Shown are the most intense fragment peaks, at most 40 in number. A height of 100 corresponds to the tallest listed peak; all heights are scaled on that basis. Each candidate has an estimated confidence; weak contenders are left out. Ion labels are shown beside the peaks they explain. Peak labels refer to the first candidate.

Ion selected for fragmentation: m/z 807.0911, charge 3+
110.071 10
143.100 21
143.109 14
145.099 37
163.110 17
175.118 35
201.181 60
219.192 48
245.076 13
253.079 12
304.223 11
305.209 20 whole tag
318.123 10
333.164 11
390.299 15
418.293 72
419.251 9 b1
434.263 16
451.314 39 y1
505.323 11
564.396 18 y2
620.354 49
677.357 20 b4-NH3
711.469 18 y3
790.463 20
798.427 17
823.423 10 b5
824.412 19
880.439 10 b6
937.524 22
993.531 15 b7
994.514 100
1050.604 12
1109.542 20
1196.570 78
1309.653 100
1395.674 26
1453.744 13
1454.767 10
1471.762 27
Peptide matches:
* [+304.2054]-NFGAEGLDEEDVQFIK[+304.2054] - 90%
Molecular formula: C94[13C]14H167N25[15N]2O35
Monoisotopic mass: 2418.2528 Da
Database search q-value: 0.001
From protein: Putative deoxynucleoside triphosphate triphosphohydrolase SAMHD1-like (C7M84_017039, A0A3R7MLQ2)
Taxon: Penaeus vannamei
Measured neutral mass: 2418.251 Da

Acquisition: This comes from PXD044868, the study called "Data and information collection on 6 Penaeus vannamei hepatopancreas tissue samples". The sample was prepared from Penaeus vannamei. Recorded for this sample: material: hepatopancreas; treatment: white spot syndrome virus infection; time: 12 h post infection. The digest was prepared with trypsin. Instrument: Q Exactive HF.